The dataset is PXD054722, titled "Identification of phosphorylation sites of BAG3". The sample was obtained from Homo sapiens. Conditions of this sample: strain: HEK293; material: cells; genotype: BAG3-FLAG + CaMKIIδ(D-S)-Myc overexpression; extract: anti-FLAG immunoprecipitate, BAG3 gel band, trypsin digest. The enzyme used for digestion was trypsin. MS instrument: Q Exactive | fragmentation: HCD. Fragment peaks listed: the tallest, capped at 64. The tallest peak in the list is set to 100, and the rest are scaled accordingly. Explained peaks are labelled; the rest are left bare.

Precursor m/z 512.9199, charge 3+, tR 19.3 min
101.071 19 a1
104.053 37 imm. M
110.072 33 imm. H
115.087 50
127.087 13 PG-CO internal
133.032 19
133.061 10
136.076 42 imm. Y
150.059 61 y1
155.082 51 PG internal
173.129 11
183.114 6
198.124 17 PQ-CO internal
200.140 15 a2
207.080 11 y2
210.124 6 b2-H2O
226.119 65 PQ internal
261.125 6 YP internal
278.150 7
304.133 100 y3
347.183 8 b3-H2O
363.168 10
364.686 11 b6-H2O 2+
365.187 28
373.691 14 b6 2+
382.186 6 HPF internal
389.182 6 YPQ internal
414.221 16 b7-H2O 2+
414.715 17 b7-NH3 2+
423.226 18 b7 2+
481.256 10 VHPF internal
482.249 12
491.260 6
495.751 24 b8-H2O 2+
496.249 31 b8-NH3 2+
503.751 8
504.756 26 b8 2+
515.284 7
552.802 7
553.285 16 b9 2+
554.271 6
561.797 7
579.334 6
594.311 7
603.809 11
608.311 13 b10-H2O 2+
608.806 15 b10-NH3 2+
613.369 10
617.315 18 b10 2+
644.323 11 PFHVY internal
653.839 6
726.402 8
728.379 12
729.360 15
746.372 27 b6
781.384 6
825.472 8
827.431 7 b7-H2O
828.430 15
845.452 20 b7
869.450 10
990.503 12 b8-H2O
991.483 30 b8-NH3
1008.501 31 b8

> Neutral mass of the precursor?
1535.738 Da, i.e. (m/z − 1.00728) × 3.

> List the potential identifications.
QVHPFHVYPQPGM, probability 99%

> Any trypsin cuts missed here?
Zero.